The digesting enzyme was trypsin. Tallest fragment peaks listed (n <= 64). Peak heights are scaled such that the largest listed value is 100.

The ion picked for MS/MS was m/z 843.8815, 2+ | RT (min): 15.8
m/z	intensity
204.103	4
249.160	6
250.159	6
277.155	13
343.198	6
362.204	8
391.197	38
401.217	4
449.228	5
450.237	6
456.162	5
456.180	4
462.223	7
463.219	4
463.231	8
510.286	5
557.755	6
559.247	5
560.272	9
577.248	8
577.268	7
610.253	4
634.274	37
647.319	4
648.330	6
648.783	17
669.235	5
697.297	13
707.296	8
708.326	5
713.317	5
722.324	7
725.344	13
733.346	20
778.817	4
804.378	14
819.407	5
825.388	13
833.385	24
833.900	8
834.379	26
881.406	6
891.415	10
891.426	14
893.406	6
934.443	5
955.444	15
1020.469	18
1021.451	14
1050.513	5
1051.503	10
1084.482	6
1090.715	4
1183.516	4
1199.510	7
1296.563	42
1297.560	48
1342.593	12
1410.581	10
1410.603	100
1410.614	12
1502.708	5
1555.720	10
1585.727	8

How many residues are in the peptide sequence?
A total of 14 residues.

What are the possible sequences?
  IYNPDEETFESSQK (99%)

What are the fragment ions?
362.204 is y3; 725.344 is y6; 955.444 is y8; 1084.482 is y9; 1199.510 is y10; 1296.563 is y11; 648.783 is y11²⁺; 1410.603 is y12; 277.155 is b2; 391.197 is b3; 560.272 is y5-H2O; 708.326 is y6-NH3; 697.297 is y12-NH3²⁺; 778.817 is y13-NH3²⁺; 249.160 is a2; 1297.560 is y11+i